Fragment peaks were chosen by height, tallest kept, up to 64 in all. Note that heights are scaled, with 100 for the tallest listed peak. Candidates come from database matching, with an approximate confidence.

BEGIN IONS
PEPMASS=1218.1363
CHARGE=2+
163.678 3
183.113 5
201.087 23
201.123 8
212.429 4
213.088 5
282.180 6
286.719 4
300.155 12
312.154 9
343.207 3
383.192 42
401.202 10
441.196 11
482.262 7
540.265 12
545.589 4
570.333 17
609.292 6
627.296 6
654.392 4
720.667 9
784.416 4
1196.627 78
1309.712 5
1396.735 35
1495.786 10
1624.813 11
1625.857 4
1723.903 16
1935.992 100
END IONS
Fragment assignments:
343.207,y3+ +APR
570.333,y5+ +VQ
784.416,y7+ +VD
1196.627,y11+
1309.712,y12+ +L
1396.735,y13+ +S
1495.786,y14+ +V
1723.903,y16+ +VE
1935.992,y18+ +PD
201.087,b2+ +AE
300.155,b3+ +V
401.202,b4+ +T
383.192,b4-H2O+
482.262,b5-H2O+
183.113,int VT-H2O
201.123,int VT
213.088,int PD
312.154,int VPD
441.196,int PDVE
540.265,int PDVEV
627.296,int PDVEVS
Sequences that fit:
1. AEVTVPDVEVSLPSVEVDVQAPR (99%)
Elemental formula: C106H175N27O38
Calculated monoisotopic mass: 2434.2591 Da
Error: -0.4 ppm
Taxon: Homo sapiens
Observed mass: 2434.258 Da

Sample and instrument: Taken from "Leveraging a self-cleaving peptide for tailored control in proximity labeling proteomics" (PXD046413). Sample: Homo sapiens. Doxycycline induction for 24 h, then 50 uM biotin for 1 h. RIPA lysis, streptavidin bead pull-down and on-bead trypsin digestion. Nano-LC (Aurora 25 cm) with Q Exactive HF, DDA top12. Experimental condition: material: cells; extract: streptavidin pull-down of biotinylated proteins. Digestion: trypsin. Spectra were acquired on Q Exactive HF. Charge deconvolution was applied to those fragments whose charge was readable.